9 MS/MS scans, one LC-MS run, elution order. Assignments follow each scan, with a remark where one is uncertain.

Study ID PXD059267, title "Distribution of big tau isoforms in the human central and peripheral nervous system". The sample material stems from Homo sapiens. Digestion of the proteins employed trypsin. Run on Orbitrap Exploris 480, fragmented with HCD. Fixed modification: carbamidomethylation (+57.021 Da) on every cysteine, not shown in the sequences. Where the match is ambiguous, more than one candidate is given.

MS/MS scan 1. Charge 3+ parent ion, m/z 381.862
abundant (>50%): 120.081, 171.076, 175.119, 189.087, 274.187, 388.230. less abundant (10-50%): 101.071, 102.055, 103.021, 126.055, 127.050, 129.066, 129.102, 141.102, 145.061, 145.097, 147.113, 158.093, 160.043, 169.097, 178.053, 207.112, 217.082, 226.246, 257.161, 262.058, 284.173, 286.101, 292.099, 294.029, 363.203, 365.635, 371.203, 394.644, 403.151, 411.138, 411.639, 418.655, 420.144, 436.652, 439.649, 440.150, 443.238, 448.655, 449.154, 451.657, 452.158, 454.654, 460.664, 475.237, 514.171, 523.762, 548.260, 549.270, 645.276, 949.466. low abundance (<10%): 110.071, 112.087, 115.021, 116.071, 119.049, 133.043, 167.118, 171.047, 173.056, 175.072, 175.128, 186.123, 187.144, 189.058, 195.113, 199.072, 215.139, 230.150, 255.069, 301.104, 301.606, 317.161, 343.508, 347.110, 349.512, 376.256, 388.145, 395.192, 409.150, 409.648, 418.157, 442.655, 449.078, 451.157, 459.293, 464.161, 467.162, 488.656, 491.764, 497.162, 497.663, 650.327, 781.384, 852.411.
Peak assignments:
y_1	147.113
y_3	376.256
y_6	781.384
y_7	852.411
y_8	949.466
y_8++	475.237
y_8+++	317.161
y_9++	523.762
y_9+++	349.512
b_2	195.113
b_4	363.203
y_1-H2O	129.102
y_4-CH4SO	459.293
y_8-CH4SO++	443.238
y_9-CH4SO++	491.764
a_2	167.118
immonium E	102.055
Peptide matches:
#1 PPPAEEM(+15.99)TKK (0.80)

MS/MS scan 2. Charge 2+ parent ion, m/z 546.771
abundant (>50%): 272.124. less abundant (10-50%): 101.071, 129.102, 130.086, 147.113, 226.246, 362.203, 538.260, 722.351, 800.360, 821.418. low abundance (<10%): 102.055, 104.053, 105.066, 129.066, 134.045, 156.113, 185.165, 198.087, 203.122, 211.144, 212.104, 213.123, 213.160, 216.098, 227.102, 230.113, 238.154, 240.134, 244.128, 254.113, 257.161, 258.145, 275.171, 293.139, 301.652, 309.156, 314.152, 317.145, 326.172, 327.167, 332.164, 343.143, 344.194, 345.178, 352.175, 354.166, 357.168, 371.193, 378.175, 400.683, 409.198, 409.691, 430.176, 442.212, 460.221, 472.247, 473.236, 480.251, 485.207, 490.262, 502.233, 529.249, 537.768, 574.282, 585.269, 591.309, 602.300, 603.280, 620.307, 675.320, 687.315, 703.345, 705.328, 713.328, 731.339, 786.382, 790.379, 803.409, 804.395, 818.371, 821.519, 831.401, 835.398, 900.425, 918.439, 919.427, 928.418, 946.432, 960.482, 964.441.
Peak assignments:
y_1	147.113
y_5	620.307
y_9	964.441
b_5	473.236
b_9	946.432
y_1-H2O	129.102
y_1-NH3	130.086
y_5-NH3	603.280
y_6-H2O	703.345
y_6-H2O++	352.175
b_9-H2O	928.418
a_9	918.439
p-H2O++	537.768
p-NH3++	538.260
Peptide matches:
#1 KGDATQ(+0.98)LACK (0.40)
#2 ENVM(+15.99)LQSQK (0.15)
Another sequence also explains some of the peaks.

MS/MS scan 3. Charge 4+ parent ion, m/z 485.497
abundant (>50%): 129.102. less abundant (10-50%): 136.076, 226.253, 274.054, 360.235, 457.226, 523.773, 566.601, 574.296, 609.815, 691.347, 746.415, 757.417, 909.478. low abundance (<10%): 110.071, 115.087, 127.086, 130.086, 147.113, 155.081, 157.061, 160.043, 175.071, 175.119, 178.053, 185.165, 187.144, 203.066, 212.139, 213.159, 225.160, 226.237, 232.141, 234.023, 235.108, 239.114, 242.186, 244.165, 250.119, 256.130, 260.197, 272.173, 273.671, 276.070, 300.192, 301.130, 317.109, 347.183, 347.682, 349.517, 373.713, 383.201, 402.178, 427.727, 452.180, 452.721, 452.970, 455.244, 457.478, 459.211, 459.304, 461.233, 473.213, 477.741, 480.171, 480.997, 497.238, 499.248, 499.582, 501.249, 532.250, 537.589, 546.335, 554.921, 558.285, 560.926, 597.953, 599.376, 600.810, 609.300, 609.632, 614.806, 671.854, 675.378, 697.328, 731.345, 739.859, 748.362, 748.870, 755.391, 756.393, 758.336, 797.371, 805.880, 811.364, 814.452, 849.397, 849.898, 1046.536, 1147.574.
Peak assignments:
y_1	175.119
y_2	232.141
y_3	360.235
y_4	459.304
y_5	546.335
y_5++	273.671
y_6	675.378
y_7	746.415
y_7++	373.713
y_8	909.478
y_8++	455.244
y_9	1046.536
y_9++	523.773
y_9+++	349.517
y_10++	574.296
y_10+++	383.201
y_11++	609.815
y_12++	691.347
y_12+++	461.233
y_14++	805.880
y_14+++	537.589
y_15++	849.397
y_15+++	566.601
y_16+++	609.300
y_16++++	457.226
b_2	242.186
b_5	558.285
b_12++	697.328
y_11-H2O++	600.810
y_13-H2O++	739.859
y_14-NH3++	797.371
b_2-NH3	225.160
p-H2O++++	480.997
YA internal	235.108
TH internal	239.114
HY internal	301.130
SNN(+0.98) internal	317.109
THY internal	402.178
YATH internal	473.213
SNN(+0.98)Y internal	480.171
immonium H	110.071
immonium Y	136.076
y_16++++ iso1	457.478
y_16+++ iso1	609.632
Peptide matches:
#1 LKSNN(+0.98)YATHYAESVKGR (0.50)
#2 LKSN(+0.98)NYATHYAESVKGR (0.50)
These differ only in where the modification sits.

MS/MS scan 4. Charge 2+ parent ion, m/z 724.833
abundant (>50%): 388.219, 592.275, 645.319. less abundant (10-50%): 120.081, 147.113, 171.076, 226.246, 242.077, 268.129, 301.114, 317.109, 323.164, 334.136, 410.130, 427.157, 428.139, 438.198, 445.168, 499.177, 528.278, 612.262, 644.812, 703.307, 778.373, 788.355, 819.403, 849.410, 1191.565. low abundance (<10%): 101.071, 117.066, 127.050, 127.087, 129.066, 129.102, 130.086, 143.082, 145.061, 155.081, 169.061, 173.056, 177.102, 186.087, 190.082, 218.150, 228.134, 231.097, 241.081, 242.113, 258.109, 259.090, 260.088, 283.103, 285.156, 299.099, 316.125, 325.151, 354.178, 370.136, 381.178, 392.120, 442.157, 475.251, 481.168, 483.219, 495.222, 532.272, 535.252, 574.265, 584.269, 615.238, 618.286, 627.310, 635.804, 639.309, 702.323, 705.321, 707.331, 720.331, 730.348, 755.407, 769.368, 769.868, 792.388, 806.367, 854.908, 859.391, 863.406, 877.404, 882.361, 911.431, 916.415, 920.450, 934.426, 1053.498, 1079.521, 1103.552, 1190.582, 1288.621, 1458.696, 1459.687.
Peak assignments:
y_1	147.113
y_3	381.178
y_4	438.198
y_5	495.222
y_6	592.275
y_7	720.331
y_8	819.403
y_12	1103.552
y_13	1190.582
b_2	259.090
y_1-H2O	129.102
y_1-NH3	130.086
y_6-CH4SO	528.278
y_6-H2O	574.265
y_7-H2O	702.323
y_7-NH3	703.307
y_8-CH4SO	755.407
b_2-H2O	241.081
b_5-H2O	442.157
b_6-H2O	499.177
b_7-H2O	612.262
a_2	231.097
immonium Q	101.071
Peptide matches:
#1 EESGGGLVQPGGSM(+15.99)K (0.90)

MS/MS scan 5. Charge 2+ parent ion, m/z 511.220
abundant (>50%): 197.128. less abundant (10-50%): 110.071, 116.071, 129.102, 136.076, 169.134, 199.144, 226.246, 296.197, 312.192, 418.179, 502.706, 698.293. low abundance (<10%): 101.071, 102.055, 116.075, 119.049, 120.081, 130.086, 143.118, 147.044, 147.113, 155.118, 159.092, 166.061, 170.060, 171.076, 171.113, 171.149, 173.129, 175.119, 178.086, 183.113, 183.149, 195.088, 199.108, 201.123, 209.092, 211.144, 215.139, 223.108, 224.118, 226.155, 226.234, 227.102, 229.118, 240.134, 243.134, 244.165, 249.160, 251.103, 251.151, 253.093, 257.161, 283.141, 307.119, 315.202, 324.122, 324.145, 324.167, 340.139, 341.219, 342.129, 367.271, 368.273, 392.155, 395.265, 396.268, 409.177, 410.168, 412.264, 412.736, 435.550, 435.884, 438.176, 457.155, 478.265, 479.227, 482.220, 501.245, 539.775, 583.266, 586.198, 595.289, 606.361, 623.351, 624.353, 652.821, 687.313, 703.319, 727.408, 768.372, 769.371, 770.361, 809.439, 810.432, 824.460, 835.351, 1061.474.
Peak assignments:
y_1	175.119
y_3	482.220
y_4	583.266
y_5	698.293
y_6	835.351
y_6++	418.179
b_2	324.145
y_6-H2O++	409.177
p-NH3++	502.706
immonium H	110.071
immonium F	120.081
immonium W	159.092
Peptide matches:
#1 WHDTCFR (0.80)

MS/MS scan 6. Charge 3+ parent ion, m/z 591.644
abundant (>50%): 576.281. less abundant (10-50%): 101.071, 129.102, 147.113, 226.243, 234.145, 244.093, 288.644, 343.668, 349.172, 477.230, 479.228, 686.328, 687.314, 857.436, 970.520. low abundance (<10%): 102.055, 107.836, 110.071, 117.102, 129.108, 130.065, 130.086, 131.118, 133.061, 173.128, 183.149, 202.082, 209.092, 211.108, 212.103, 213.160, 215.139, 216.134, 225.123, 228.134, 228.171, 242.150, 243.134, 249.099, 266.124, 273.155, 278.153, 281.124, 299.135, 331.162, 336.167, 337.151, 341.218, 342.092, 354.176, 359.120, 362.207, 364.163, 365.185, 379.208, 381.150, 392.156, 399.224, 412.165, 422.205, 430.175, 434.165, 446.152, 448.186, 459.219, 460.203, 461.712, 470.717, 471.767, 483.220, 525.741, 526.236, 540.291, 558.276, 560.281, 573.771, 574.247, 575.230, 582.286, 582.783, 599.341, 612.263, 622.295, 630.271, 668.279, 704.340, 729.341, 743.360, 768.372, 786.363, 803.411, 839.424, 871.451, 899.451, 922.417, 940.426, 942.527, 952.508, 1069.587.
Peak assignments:
y_1	147.113
y_2	278.153
y_3	365.185
y_4	422.205
y_5	479.228
y_6	576.281
y_6++	288.644
y_7	704.340
y_8	803.411
b_2	228.171
b_5	599.341
b_9	857.436
b_10	970.520
b_11	1069.587
y_1-H2O	129.102
y_1-NH3	130.086
y_6-H2O	558.276
y_7-H2O	686.328
y_7-NH3	687.314
y_7-H2O++	343.668
b_9-H2O	839.424
b_10-H2O	952.508
a_10	942.527
SGG internal	202.082
PGG internal	212.103
LV internal	213.160
LE-CO internal	215.139
LE-H2O internal	225.123
VQ internal	228.134
LE internal	243.134
PGGS internal	299.135
LVQ internal	341.218
PGGSM internal	430.175
immonium Q	101.071
immonium E	102.055
Peptide matches:
#1 VKLEESGGGLVQPGGSMK (0.99)

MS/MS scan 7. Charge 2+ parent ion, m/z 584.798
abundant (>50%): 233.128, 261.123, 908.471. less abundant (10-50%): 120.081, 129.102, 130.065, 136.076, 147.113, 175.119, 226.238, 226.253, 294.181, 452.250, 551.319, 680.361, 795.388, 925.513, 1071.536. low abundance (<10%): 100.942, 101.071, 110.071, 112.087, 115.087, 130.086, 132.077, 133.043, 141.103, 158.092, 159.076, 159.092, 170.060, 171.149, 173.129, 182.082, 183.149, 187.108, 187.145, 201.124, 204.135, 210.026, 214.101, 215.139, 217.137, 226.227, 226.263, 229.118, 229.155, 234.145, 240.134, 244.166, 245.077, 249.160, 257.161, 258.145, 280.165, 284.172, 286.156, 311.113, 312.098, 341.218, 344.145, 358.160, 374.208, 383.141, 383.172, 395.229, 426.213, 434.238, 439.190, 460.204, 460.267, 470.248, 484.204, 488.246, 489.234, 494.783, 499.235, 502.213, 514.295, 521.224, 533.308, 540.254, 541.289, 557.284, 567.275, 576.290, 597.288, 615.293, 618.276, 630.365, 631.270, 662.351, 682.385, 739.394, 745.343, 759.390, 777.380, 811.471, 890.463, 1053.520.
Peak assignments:
y_1	147.113
y_2	294.181
y_3	395.229
y_4	452.250
y_5	551.319
y_6	680.361
y_7	795.388
y_8	908.471
y_9	1071.536
b_2	261.123
b_3	374.208
b_4	489.234
b_5	618.276
y_1-H2O	129.102
y_1-NH3	130.086
y_4-H2O	434.238
y_5-H2O	533.308
y_6-H2O	662.351
y_7-H2O	777.380
y_8-H2O	890.463
y_9-H2O	1053.520
a_2	233.128
p-NH3++	576.290
GT internal	159.076
ID-CO internal	201.124
ID internal	229.118
VGT-H2O internal	240.134
DE internal	245.077
VGT internal	258.145
DEV internal	344.145
IDE internal	358.160
YIDE internal	521.224
immonium F	120.081
immonium Y	136.076
Peptide matches:
#1 PYIDEVGTFK (0.99)

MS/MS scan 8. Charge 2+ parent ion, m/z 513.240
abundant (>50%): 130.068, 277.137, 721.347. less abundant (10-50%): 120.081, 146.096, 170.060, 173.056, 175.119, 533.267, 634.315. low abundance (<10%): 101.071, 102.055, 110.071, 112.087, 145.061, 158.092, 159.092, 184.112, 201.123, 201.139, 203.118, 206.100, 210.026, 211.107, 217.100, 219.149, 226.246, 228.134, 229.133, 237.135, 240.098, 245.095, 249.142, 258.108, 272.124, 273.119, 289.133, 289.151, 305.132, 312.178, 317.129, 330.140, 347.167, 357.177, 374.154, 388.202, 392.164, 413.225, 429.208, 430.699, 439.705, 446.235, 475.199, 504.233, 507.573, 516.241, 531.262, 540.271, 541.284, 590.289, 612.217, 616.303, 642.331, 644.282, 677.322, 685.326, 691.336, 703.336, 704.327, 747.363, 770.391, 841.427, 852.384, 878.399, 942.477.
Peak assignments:
y_1	175.119
y_3	347.167
y_4	446.235
y_5	533.267
y_6	634.315
y_7	721.347
y_8	852.384
b_2	305.132
b_3	392.164
y_1-NH3	158.092
y_2-NH3	273.119
y_3-NH3	330.140
y_4-NH3	429.208
y_5-NH3	516.241
y_6-H2O	616.303
y_7-H2O	703.336
y_7-NH3	704.327
b_3-H2O	374.154
b_4-H2O	475.199
a_1	146.096
a_2	277.137
p-H2O++	504.233
GD-CO internal	145.061
GD internal	173.056
VGD internal	272.124
immonium R-NH3	112.087
immonium F	120.081
Peptide matches:
#1 (+26.02)-FMSTSVGDR (0.75)

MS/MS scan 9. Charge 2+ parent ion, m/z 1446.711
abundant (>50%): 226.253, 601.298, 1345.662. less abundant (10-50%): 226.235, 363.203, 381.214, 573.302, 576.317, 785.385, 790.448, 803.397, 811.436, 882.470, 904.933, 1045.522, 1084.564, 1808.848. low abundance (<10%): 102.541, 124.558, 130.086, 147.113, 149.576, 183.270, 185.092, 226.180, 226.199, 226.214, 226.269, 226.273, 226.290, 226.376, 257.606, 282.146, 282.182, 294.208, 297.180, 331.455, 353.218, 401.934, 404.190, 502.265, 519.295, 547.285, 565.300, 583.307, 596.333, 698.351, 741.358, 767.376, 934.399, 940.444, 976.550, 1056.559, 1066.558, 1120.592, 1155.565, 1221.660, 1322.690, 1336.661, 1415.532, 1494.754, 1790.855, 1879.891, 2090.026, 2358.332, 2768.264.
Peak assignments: none
Peptide matches: no confident match